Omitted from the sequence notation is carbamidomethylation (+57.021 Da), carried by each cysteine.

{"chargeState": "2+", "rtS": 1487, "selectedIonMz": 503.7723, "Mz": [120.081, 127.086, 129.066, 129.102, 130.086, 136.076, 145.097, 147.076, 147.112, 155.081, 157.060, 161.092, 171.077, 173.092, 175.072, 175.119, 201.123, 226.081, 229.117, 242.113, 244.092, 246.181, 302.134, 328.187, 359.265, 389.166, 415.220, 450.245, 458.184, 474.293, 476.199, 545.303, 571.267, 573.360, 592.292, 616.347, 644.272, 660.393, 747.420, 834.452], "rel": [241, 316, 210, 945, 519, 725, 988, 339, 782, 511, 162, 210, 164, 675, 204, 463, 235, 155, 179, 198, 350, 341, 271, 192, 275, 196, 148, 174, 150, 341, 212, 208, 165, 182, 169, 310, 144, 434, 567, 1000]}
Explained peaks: 147.112 -> y1 | 246.181 -> y2 | 359.265 -> y3 | 474.293 -> y4 | 573.360 -> y5 | 660.393 -> y6 | 747.420 -> y7 | 834.452 -> y8 | 173.092 -> b2 | 129.102 -> y1-18 | 130.086 -> y1-17 | 155.081 -> b2-18 | 242.113 -> b3-18 | 145.097 -> a2 | 147.076 -> internal SS-28 | 157.060 -> internal SS-18 | 175.072 -> internal SS | 201.123 -> internal DL-28 | 229.117 -> internal DL | 302.134 -> internal SVD | 328.187 -> internal VDL | 389.166 -> internal SSVD | 415.220 -> internal SVDL
Top candidate: ATSSSVDLVK
Estimated confidence: near certain
Calculated mass: 1005.5342 Da | Error: -4.2 ppm | Bonds covered: 8 of 9 | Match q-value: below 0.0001 | Source protein: Serine protease 42 (Prss42, Q8VIF2) | Species: Mus musculus | Measured neutral mass: 1005.530 Da

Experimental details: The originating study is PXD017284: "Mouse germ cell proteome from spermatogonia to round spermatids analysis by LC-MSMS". The sample was obtained from Mus musculus. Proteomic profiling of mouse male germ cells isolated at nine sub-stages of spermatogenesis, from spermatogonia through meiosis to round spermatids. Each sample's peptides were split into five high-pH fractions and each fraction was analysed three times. Sample conditions: material: male germ cells; time: round spermatids; fraction: fraction 1. Digestion: trypsin. These are HCD spectra acquired on Q Exactive HF.